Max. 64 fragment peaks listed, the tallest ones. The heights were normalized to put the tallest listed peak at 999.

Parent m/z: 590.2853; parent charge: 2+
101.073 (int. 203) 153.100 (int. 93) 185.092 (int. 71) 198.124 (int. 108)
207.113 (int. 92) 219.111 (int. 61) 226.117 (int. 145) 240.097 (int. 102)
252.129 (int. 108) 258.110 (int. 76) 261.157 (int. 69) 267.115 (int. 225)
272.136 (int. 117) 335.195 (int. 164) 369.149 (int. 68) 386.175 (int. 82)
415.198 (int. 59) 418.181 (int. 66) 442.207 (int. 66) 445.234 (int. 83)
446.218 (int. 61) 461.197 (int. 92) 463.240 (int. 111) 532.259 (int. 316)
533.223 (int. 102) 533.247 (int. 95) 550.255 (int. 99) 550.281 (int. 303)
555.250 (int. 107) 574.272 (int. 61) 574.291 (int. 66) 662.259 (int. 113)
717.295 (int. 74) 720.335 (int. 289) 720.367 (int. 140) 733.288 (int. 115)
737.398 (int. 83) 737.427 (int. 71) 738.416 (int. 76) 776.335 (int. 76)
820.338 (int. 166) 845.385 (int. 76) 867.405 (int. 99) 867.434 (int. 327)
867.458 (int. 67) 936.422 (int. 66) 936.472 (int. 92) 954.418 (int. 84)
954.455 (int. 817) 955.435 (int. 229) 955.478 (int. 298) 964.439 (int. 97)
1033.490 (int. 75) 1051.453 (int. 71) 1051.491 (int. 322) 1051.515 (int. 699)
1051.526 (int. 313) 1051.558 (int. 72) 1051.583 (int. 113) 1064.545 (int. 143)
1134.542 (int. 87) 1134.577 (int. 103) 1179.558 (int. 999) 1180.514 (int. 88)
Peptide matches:
* (cam)-APSFEQQSTK (80%)
Precursor neutral mass: 1178.556 Da
Explained peaks: [(954.46, "y8"), (1051.52, "y9"), (867.43, "y7"), (101.07, "a1"), (335.20, "y3"), (226.12, "b2"), (720.37, "y6"), (198.12, "a2"), (445.23, "y4-H2O"), (845.39, "b7"), (1033.49, "y9-H2O"), (442.21, "b4-H2O"), (574.29, "y5-NH3"), (446.22, "y4-NH3")]

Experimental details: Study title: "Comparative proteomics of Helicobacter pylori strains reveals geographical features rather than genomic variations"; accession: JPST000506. Conditions of this sample: organism: Helicobacter pylori. The protease used was trypsin.